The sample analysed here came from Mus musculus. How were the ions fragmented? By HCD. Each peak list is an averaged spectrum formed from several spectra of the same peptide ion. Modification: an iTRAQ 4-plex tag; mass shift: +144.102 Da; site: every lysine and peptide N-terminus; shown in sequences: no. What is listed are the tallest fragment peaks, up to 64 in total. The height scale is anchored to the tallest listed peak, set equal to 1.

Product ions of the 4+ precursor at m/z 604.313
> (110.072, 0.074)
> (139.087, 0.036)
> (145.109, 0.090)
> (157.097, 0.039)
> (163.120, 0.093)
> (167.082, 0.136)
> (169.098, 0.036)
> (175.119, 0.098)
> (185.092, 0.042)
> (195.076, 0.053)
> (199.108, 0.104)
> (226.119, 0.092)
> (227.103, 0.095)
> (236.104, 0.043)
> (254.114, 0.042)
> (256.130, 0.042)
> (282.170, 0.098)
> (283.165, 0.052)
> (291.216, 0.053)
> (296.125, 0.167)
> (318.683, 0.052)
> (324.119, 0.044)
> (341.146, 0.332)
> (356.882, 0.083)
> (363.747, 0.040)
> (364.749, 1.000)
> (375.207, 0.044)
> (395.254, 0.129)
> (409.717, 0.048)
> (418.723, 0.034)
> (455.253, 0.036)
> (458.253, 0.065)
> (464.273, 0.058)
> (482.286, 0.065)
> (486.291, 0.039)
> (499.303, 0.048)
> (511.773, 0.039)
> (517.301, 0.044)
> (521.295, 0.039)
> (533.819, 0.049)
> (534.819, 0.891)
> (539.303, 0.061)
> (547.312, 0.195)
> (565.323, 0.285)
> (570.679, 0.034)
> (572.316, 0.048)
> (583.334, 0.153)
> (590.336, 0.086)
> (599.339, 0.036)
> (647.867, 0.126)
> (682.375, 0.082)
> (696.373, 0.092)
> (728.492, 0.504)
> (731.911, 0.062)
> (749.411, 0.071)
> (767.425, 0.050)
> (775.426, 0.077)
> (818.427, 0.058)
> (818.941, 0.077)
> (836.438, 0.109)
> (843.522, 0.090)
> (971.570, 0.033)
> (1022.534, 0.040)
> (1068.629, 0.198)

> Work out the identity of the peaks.
y5++ (364.749); y8++ (534.819); y5 (728.492); internal PQD (341.146); b4-H2O (565.323); y8 (1068.629); b4 (583.334); internal PS-H2O (167.082); b2 (395.254); y10++ (647.867); b7-H2O (836.438); internal TP (199.108); b1 (282.170); y1 (175.119); internal PE (227.103); internal PQ (226.119); whole tag (145.109); y6 (843.522); y9-H2O++ (590.336); y8+++ (356.882); y11-H3PO4++ (682.375); y14-H3PO4++ (818.941); y13-H3PO4++ (775.426); imm H (110.072); b6-H2O (749.411); b3 (482.286); y12-H3PO4++ (731.911); b3-H2O (464.273); b4-H2O++ (283.165); b6 (767.425); b6-H2O++ (375.207); internal PS (185.092); b9-H3PO4 (1022.534); b9-H3PO4++ (511.773); internal PS-CO (157.097); y7++ (486.291); internal PA (169.098); y9++ (599.339); b7-H2O++ (418.723); y7 (971.570)

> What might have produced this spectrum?
HLSTPSSVS(+79.97)PEPQDPAKLR - 0.90; alternatively HLSTPSS(+79.97)VSPEPQDPAKLR - 0.05
Same sequence; the site is what is uncertain.

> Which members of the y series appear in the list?
y1, y5, y6, y7, y8, y9 and y10.

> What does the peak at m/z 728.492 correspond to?
The m/z 728.492 peak is y5, meaning the last 5 residues (PAKLR), charge 1+.

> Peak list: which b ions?
b1, b2, b3, b4 and b6.